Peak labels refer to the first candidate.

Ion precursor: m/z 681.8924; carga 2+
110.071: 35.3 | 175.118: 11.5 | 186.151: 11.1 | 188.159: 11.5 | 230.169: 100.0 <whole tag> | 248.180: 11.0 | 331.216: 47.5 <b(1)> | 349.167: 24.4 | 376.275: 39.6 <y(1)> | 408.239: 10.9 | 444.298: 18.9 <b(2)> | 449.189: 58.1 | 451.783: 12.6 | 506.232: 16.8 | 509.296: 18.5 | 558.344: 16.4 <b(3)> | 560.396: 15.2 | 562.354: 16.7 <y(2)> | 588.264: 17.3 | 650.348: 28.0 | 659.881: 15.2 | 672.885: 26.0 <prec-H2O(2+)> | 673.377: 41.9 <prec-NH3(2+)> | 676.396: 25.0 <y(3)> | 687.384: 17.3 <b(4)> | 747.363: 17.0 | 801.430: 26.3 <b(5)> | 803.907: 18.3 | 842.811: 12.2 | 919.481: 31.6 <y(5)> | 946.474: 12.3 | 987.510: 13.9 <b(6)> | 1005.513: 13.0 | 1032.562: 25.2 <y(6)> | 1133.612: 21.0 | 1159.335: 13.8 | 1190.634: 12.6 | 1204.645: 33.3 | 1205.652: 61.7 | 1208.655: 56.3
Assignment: [TMT6plex]-TINENWK[TMT6plex] (prob. 99%)
Modified residues: a TMT 6/10/11-plex tag on the N-terminus and a TMT 6/10/11-plex tag on K7
Calculated monoisotopic mass: 1361.7709 Da
Intensity explained: 44%
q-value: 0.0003
Protein match: Transcription factor A, mitochondrial (TFAM, A0ABI7ZCS7)
Residues the ladder does not order: none

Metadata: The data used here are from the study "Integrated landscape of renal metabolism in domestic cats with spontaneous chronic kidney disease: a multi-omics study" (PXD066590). Taxonomy: Felis catus. Recorded for this sample: material: kidney cortex. Protease for the digest: trypsin. Recorded on Orbitrap Fusion Lumos.